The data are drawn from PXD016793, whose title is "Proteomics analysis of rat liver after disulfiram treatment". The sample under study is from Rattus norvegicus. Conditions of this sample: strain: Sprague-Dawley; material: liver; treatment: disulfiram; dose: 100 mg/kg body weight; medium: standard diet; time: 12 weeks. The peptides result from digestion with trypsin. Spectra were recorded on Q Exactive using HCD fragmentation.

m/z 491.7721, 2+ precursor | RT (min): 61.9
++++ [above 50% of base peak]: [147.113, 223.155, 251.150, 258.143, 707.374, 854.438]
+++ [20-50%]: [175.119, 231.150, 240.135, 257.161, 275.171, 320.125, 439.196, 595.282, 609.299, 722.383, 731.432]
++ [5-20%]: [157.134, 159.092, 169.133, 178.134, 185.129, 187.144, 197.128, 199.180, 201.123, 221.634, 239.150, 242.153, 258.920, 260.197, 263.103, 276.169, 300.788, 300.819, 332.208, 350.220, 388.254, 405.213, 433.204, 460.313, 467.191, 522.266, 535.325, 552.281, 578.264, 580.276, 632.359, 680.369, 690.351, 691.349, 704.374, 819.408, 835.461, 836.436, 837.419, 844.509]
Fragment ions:
y1+ +K: 147.113
y2+ +Q: 275.171
y3+ +I: 388.254
y4+ +F: 535.325
y6+ +GD: 707.374
y7+ +F: 854.438
b2+ +KF: 276.169
b5+ +GDF: 595.282
b7+ +IQ: 836.436
y2-H2O+: 257.161
y2-NH3+: 258.143
y7-NH3+: 837.419
b5-NH3+: 578.264
b6-H2O+: 690.351
b6-NH3+: 691.349
b7-NH3+: 819.408
internal FGD: 320.125
internal GDFI: 433.204
internal FGDF: 467.191
First choice: KFGDFIQK
Confidence in the match: 0.99
Modified residues: none; Formula: C47H71N11O12; Precursor mass error: +1.3 ppm; Share of listed intensity explained: 47%; Cleavages seen: 6 of 7; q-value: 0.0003
Looks chimeric with: HLVGDSLIK/2 at m/z 491.29, with b2+ 251.150, y2+ 260.197, b3+ 350.220, y4+ 460.313, b5+ 522.266, b6+ 609.299, y6+ 632.359, b7+ 722.383, y7+ 731.432, b8+ 835.461, y8+ 844.509